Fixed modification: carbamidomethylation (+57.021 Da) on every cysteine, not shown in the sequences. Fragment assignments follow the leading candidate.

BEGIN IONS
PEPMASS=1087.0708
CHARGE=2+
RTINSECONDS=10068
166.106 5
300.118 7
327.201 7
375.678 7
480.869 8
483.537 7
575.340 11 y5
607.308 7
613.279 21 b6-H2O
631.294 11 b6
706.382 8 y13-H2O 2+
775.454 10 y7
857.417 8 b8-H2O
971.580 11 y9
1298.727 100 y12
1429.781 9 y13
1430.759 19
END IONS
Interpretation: ALSETELMPTEPVTVVLSEK
Probability correct: 0.90
Modifications: none
Elemental formula: C95H161N21O34S
Calculated mass: 2172.1236 Da
Precursor mass error: +1.6 ppm
Share of listed intensity explained: 73%
Bonds covered: 6 of 19
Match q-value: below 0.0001
Protein: DNA topoisomerase 4 subunit A (parC, Q9HUK1)
Protein positions: 495-514
Species: Pseudomonas aeruginosa
Precursor neutral mass: 2172.127 Da
Order taken from the database: A1-E6, P9-E11, P12-V13, T14-V15, V16-K20

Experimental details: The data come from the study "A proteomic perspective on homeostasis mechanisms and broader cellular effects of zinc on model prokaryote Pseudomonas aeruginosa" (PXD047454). The specimen is from Pseudomonas aeruginosa PAO1. The sample: material: cells; medium: M9 minimal medium; time: 16 h (mid-log phase). The sample was digested using trypsin. These spectra were measured on Q Exactive.